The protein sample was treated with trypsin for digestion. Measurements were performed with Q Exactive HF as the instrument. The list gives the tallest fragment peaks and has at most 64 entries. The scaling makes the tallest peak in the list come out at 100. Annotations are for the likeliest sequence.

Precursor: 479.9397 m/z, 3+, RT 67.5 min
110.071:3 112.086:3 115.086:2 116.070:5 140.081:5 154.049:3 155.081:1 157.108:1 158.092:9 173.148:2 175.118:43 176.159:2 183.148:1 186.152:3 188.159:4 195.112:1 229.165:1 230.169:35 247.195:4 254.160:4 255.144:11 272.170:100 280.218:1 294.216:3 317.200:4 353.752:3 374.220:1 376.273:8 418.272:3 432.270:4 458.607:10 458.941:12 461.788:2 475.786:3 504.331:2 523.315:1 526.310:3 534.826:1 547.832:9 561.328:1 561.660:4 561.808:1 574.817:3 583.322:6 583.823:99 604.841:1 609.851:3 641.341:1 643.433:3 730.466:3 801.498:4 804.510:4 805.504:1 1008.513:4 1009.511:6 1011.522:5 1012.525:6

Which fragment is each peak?
* 112.086 = R-NH3 immonium
* 157.108 = y1-H2O
* 158.092 = y1-NH3
* 175.118 = y1
* 230.169 = intact tag
* 254.160 = y2-H2O
* 255.144 = y2-NH3
* 272.170 = y2
* 294.216 = b1++
* 432.270 = b3++
* 475.786 = b4++
* 526.310 = b5++
* 574.817 = b6-H2O++
* 583.823 = b6++

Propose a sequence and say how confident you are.
(+229.16)-K(+229.16)FESTDPR (very high)